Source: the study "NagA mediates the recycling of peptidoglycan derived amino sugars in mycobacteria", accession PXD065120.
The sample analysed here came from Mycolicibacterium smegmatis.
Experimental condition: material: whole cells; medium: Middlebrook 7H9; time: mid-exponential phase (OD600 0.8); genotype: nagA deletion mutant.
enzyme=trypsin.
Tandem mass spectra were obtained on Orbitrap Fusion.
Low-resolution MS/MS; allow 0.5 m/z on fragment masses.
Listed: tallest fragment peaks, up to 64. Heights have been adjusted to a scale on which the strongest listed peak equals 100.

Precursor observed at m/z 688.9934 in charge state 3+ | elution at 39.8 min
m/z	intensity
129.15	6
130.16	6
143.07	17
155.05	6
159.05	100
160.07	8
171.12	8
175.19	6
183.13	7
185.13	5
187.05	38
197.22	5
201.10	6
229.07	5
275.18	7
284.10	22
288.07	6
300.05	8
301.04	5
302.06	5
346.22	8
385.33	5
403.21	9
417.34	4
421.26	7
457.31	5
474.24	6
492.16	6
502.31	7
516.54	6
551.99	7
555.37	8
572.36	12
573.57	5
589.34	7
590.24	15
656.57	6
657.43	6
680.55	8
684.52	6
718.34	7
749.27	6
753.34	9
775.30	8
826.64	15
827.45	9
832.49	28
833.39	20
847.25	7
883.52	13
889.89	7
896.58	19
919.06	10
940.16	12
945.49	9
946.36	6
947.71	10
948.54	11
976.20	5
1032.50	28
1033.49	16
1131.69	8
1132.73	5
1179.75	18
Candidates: {"SVTGEDVDMVSLGGPEAHHK": "99%"}
Modifications: none
Molecular formula: C86H137N25O32S
Calculated mass: 2063.9582 Da
Explained intensity: 46%
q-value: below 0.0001
Measured neutral mass: 2063.958 Da
Order not shown by the fragments: S1-V2, G4-D6, V7-M9, P15-E16, H19-K20
Assignments:
129.15	6	y1-H2O
130.16	6	y1-NH3
143.07	17	y2^2+
155.05	6	?
159.05	100	a2
160.07	8	?
171.12	8	?
175.19	6	?
183.13	7	?
185.13	5	?
187.05	38	b2
197.22	5	?
201.10	6	?
229.07	5	?
275.18	7	?
284.10	22	y2
288.07	6	b3
300.05	8	?
301.04	5	?
302.06	5	?
346.22	8	?
385.33	5	?
403.21	9	y3-H2O
417.34	4	?
421.26	7	y3
457.31	5	?
474.24	6	?
492.16	6	y4
502.31	7	?
516.54	6	?
551.99	7	?
555.37	8	?
572.36	12	?
573.57	5	?
589.34	7	b6
590.24	15	?
656.57	6	?
657.43	6	?
680.55	8	?
684.52	6	?
718.34	7	y6
749.27	6	?
753.34	9	?
775.30	8	?
826.64	15	?
827.45	9	?
832.49	28	y8
833.39	20	?
847.25	7	?
883.52	13	?
889.89	7	?
896.58	19	?
919.06	10	?
940.16	12	y18^2+
945.49	9	y9
946.36	6	y9 M+1
947.71	10	?
948.54	11	?
976.20	5	?
1032.50	28	y10
1033.49	16	?
1131.69	8	y11
1132.73	5	y11 M+1
1179.75	18	?